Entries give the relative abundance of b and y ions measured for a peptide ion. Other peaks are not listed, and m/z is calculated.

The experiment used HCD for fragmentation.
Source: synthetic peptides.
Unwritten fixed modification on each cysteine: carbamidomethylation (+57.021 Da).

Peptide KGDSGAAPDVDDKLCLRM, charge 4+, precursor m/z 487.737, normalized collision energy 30
150.058:25 = y1
186.124:1 = b2
223.106:3 = b5++
294.143:2 = b7++
306.159:2 = y2
410.730:6 = y6++
419.243:3 = y3
445.204:12 = b5
454.557:100 = y11+++
468.244:16 = y7++
478.236:3 = y12+++
516.241:58 = b6
525.757:19 = y8++
575.291:26 = y9++
579.274:15 = y4
587.278:50 = b7
588.275:11 = y16+++
632.805:47 = y10++
681.331:72 = y11++
692.358:14 = y5
716.850:3 = y12++
799.358:5 = b9
820.453:3 = y6
935.480:4 = y7
1050.507:5 = y8
1149.575:2 = y9

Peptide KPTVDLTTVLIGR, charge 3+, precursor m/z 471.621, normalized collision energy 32
175.119:23 = y1
226.155:4 = b2
229.658:4 = y4++
232.140:21 = y2
345.224:53 = y3
458.309:100 = y4
541.298:20 = b5
557.377:30 = y5
654.382:21 = b6
658.425:27 = y6
755.430:6 = b7
759.472:3 = y7
856.477:15 = b8
955.546:8 = b9

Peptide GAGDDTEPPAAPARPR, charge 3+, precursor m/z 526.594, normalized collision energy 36
129.066:11 = b2
175.119:1 = y1
186.087:4 = b3
272.172:3 = y2
298.685:3 = y5++
301.114:3 = b4
334.204:2 = y6++
369.722:2 = y7++
416.141:1 = b5
418.248:32 = y8++
466.775:100 = y9++
517.189:1 = b6
531.296:6 = y10++
581.820:14 = y11++
596.363:10 = y5
639.333:13 = y12++
667.400:3 = y6
696.847:4 = y13++
725.358:12 = y14++
738.437:4 = y7
835.490:11 = y8
932.542:6 = y9

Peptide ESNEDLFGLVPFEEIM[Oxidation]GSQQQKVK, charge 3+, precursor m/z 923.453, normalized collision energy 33
147.113:8 = y1
217.082:10 = b2
246.181:9 = y2
331.125:13 = b3
374.276:9 = y3
460.167:7 = b4
502.335:7 = y4
575.194:10 = b5
630.393:6 = y5
646.337:3 = y11++
688.278:6 = b6
710.859:4 = y12++
758.452:4 = y6
784.393:4 = y13++
832.919:100 = y14++
845.484:5 = y7
882.453:15 = y15++
902.505:24 = y8
967.506:13 = y17++
1041.040:13 = y18++
1049.541:16 = y9
1162.625:10 = y10
1420.710:7 = y12
1567.778:4 = y13
1664.831:33 = y14

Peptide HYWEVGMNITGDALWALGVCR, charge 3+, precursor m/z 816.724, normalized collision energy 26
175.119:29 = y1
335.150:12 = y2
434.218:28 = y3
491.239:100 = y4
509.216:10 = b8++
565.758:10 = b9++
604.324:62 = y5
616.282:33 = b10++
675.361:80 = y6
702.306:10 = b12++
715.320:14 = b5
737.825:32 = b13++
772.341:29 = b6
861.440:99 = y7
903.382:11 = b7
916.961:11 = y17++
974.524:31 = y8
1017.425:12 = b8
1130.509:13 = b9
1318.657:12 = y12
1474.642:11 = b13

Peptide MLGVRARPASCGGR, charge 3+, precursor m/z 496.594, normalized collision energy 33
175.119:54 = y1
225.100:14 = y4++
245.132:30 = b2
289.162:13 = y3
302.153:6 = b3
352.661:19 = y7++
392.734:80 = b7++
449.193:9 = y4
466.230:34 = y9++
476.779:6 = b9++
536.225:28 = y5
600.310:15 = b11++
607.262:13 = y6
622.325:28 = y12++
628.821:26 = b12++
657.332:69 = b13++
678.867:18 = y13++
704.314:100 = y7

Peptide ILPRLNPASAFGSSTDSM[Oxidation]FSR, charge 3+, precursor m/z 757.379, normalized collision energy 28
175.119:11 = y1
227.175:57 = b2
262.151:11 = y2
354.232:11 = b6++
402.758:21 = b7++
409.219:16 = y3
430.184:6 = y7++
438.277:28 = b8++
473.700:7 = y8++
481.793:37 = b9++
517.216:6 = y9++
517.311:24 = b10++
545.727:4 = y10++
556.255:9 = y4
590.846:11 = b11++
593.413:5 = b5
619.261:20 = y11++
619.356:16 = b12++
643.287:33 = y5
662.872:7 = b13++
707.456:60 = b6
758.314:38 = y6
782.341:6 = y15++
859.361:54 = y7
875.546:27 = b8
946.393:47 = y8
962.578:27 = b9
1004.993:5 = b19++
1022.481:26 = y19++
1033.426:29 = y9
1033.615:91 = b10
1090.447:100 = y10
1180.684:18 = b11
1308.552:6 = y12
1324.737:4 = b13
1395.584:12 = y13

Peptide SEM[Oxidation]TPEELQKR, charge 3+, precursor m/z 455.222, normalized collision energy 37
175.119:43 = y1
216.140:1 = y3++
217.082:30 = b2
272.682:5 = y4++
303.214:19 = y2
337.203:4 = y5++
364.117:4 = b3
401.725:7 = y6++
431.272:35 = y3
450.251:100 = y7++
465.165:3 = b4
500.775:12 = y8++
544.357:40 = y4
574.292:2 = y9++
673.399:64 = y5
802.442:61 = y6
899.495:82 = y7
1000.542:5 = y8

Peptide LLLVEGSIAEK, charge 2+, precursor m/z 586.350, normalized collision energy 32
147.113:4 = y1
227.175:100 = b2
276.155:5 = y2
340.259:30 = b3
347.193:15 = y3
367.190:1 = y7++
416.724:2 = y8++
439.328:2 = b4
460.277:4 = y4
473.266:2 = y9++
529.808:1 = y10++
547.309:4 = y5
568.370:1 = b5
604.330:31 = y6
712.424:1 = b7
733.373:65 = y7
832.441:53 = y8
945.525:59 = y9
1058.609:5 = y10

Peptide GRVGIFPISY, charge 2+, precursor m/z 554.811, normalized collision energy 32
182.081:52 = y1
214.130:1 = b2
269.113:76 = y2
315.690:5 = b6++
364.216:42 = b7++
370.220:2 = b4
420.758:2 = b8++
464.274:3 = b9++
479.250:10 = y4
483.304:14 = b5
626.318:4 = y5
630.372:100 = b6
727.425:4 = b7
840.509:67 = b8
927.541:18 = b9